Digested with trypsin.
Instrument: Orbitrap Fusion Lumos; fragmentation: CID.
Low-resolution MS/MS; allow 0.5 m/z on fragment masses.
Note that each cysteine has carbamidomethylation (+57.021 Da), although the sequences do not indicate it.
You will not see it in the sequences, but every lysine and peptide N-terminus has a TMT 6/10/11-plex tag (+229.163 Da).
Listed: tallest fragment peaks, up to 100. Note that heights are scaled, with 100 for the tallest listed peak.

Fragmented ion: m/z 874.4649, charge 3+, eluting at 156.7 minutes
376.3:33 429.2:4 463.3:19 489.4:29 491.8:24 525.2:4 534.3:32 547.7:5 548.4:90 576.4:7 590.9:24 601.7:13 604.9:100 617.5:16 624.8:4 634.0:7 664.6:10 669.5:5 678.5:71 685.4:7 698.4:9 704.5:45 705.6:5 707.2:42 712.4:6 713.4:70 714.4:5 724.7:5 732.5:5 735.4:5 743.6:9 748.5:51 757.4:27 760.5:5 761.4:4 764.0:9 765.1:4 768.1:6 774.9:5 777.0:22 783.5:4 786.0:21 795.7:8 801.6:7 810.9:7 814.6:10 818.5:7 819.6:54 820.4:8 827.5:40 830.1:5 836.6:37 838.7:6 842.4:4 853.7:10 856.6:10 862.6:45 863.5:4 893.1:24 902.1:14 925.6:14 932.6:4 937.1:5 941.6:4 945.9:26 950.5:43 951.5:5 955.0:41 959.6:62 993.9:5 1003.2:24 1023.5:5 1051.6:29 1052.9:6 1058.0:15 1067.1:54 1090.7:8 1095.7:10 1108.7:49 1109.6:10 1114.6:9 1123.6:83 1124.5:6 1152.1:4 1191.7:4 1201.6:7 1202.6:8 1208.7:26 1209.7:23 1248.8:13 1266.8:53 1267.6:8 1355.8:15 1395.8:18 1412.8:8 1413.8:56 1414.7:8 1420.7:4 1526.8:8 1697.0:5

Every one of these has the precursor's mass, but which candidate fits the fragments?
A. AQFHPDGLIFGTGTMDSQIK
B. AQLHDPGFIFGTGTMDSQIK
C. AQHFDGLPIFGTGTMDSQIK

Answer: A
The number of matched b and y ions is 39 for A, 31 for B and 33 for C.

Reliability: confident
Fragment annotation: y1 = 376.3; b2 = 429.2; b6(2+) = 463.3; y2 = 489.4; b7(2+) = 491.8; a3 = 548.4; b3 = 576.4; b9(2+) = 604.9; y3 = 617.5; y10(2+) = 634.0; b10-18(2+) = 669.5; b10(2+) = 678.5; y4 = 704.5; y4 isotope = 705.6; b11(2+) = 707.2; b4 = 713.4; b4 isotope = 714.4; b12-18(2+) = 748.5; b12(2+) = 757.4; y12(2+) = 764.0; b13-18(2+) = 777.0; b13(2+) = 786.0; y5-18 = 801.6; y5 = 819.6; b14-18(2+) = 827.5; b14(2+) = 836.6; b15-18(2+) = 893.1; b15(2+) = 902.1; b6 = 925.6; y6-18 = 932.6; y6 = 950.5; y6 isotope = 951.5; y16(2+) = 955.0; b16(2+) = 959.6; b17(2+) = 1003.2; y7 = 1051.6; b18-18(2+) = 1058.0; b18(2+) = 1067.1; y8-18 = 1090.7; b8 = 1095.7; y8 = 1108.7; y8 isotope = 1109.6; b19-18(2+) = 1114.6; b19(2+) = 1123.6; y19-18(2+) = 1152.1; b9 = 1208.7; y9 = 1209.7; y10 = 1266.8; y10 isotope = 1267.6; b10 = 1355.8; y11-18 or b11-17 = 1395.8; b11 = 1412.8; y11 = 1413.8; y11 isotope = 1414.7; y12 = 1526.8; y14 = 1697.0